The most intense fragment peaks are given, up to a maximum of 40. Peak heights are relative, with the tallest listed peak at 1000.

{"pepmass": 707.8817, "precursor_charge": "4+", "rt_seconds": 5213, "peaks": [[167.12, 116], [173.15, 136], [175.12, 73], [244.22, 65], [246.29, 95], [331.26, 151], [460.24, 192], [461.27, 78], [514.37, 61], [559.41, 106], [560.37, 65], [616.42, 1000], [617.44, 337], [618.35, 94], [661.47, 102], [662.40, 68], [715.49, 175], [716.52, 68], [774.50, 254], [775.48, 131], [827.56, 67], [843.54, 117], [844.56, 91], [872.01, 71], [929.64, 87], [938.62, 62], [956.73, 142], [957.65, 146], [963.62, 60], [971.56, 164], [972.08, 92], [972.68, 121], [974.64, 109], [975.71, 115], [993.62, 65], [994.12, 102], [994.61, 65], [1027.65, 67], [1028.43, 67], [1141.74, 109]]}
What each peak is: 175.12: y1 | 331.26: y3 | 460.24: y4 | 461.27: y4 M+1 | 514.37: b5 | 559.41: y5 | 616.42: y6 | 617.44: y6 M+1 | 661.47: b6 | 715.49: y7 | 716.52: y7 M+1 | 774.50: b7 | 775.48: b7 M+1 | 843.54: y8 | 929.64: b16^2+ | 957.65: b9-17 | 971.56: y9 | 974.64: b9 | 993.62: b17^2+ | 1028.43: y18^2+ | 1141.74: y11
Sequence: KGIQSFLLSIYNEH(+57.02)GIQQVGVEVGR
Assignment confidence: weak
Not ruled out: KGIQSFLLSIYNE(+57.02)HGIQQVGVEVGR [very weak]
Precursor neutral mass: 2827.498 Da

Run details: Enzymatic digestion was performed using trypsin. The technique used to fragment the peptides was HCD. Expect fragment mass errors of up to 0.5 m/z.